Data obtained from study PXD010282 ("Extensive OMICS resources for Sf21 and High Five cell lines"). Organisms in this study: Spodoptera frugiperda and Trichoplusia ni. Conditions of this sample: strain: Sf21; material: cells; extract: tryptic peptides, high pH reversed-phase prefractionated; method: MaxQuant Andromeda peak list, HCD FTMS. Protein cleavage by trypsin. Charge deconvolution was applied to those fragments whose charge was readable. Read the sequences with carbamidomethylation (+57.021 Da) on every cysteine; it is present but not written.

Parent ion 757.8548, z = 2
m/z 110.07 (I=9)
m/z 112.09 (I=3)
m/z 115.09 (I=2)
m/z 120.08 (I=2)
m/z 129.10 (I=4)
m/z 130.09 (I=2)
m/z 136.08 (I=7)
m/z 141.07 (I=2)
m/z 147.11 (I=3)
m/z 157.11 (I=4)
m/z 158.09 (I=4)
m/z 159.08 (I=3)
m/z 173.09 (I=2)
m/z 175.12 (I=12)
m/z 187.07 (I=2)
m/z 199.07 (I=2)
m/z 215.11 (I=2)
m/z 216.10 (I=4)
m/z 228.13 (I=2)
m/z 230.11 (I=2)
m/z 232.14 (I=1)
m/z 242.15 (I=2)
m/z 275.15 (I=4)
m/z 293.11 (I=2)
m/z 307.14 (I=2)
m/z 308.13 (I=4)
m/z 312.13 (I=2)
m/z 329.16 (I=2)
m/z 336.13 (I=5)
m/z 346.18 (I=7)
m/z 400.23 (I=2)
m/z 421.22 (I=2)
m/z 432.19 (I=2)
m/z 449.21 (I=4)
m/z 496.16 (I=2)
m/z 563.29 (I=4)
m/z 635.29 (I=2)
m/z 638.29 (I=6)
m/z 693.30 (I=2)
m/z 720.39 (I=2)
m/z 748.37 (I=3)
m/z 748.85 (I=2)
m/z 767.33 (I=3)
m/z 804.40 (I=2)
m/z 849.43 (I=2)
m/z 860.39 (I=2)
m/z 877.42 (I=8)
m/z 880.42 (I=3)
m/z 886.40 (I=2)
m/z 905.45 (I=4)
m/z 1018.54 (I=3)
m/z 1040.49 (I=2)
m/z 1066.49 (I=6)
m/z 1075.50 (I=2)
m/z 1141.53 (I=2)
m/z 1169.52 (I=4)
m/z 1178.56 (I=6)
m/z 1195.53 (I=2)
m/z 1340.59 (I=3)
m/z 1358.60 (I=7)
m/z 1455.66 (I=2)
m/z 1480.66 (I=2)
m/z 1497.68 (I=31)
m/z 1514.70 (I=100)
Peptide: RYEWIEYENGR 0.99
Formula: C68H95N19O21; Precursor mass error: +0.0 ppm; Explained intensity: 62%; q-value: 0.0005; Measured neutral mass: 1513.695 Da
Marked peaks: 1514.70 (prec); 175.12 (y1); 877.42 (b6); 136.08 (immonium Y); 1358.60 (y10); 346.18 (y3); 1066.49 (y8); 638.29 (y5); 158.09 (y1-NH3); 449.21 (b3); 1169.52 (b8); 157.11 (y1-H2O); 112.09 (immonium R-NH3); 1340.59 (b10); 880.42 (y7); 767.33 (y6); 748.37 (b5); 1141.53 (a8); 329.16 (y3-NH3); 635.29 (b4); 849.43 (a6); 1195.53 (y9); 860.39 (b6-NH3); 1040.49 (b7); 432.19 (b3-NH3); 748.85 (prec-H2O^2+); 215.11 (y2-NH3); 421.22 (a3); 720.39 (a5); 232.14 (y2)